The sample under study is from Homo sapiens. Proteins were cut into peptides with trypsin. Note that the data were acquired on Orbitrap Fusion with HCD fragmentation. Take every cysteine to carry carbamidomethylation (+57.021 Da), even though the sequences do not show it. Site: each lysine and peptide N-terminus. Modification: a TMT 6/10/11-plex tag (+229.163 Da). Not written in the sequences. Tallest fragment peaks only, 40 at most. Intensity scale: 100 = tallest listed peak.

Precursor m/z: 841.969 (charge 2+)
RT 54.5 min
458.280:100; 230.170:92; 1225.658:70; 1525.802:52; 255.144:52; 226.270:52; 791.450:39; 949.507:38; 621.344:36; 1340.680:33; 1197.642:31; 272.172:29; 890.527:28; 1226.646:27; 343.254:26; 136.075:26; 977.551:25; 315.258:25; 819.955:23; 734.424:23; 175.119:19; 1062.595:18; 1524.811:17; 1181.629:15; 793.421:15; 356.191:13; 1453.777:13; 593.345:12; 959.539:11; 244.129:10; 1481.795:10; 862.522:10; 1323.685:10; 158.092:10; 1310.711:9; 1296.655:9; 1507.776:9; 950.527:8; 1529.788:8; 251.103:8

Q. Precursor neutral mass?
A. Take the m/z, subtract 1.00728, multiply what remains by 2, and you get 1681.923 Da.

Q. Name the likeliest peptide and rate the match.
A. LDYLGVSYGLTPR, probability 99%

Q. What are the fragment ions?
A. 136.075 [imm(Y)], 158.092 [y1-NH3], 175.119 [y1], 230.170 [cleaved tag], 244.129 [int(GVS)], 251.103 [int(SY)], 255.144 [y2-NH3], 272.172 [y2], 315.258 [a1], 343.254 [b1], 356.191 [y3-NH3], 458.280 [b2], 593.345 [a3], 621.344 [b3], 734.424 [b4], 791.450 [b5], 793.421 [y7], 862.522 [a6], 890.527 [b6], 949.507 [y9], 959.539 [b7-H2O], 977.551 [b7], 1062.595 [y10], 1197.642 [b9], 1225.658 [y11], 1310.711 [b10], 1340.680 [y12]

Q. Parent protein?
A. RNA cytidine acetyltransferase (NAT10, Q9H0A0), residues 706 to 718.

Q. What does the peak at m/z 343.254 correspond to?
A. The ion at m/z 343.254 is b1, corresponding to the first residue (L), charge 1+.